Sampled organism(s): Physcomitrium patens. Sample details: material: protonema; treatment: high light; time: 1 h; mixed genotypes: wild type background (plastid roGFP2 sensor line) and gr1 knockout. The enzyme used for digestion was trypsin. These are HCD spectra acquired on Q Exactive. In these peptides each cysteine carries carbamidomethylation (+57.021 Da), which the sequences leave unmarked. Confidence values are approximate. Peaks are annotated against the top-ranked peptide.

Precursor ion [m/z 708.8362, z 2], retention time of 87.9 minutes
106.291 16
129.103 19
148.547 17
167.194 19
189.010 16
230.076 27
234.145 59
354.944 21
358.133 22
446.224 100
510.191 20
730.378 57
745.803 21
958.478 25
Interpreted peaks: 234.145 y2 +SK; 446.224 y4 +PD; 730.378 y7 +GNL; 958.478 y9 +DL; 358.133 b4; 129.103 y1-H2O; 230.076 int DN
Proposed peptide: GADNTDLGNLPDSK (0.90)
Modified residues: none | Explained intensity: 70% | Bond coverage: 5 of 13 | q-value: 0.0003 | Species: Physcomitrium patens | Order not shown by the fragments: G1-N4, D6-L7, G8-L10, P11-D12, S13-K14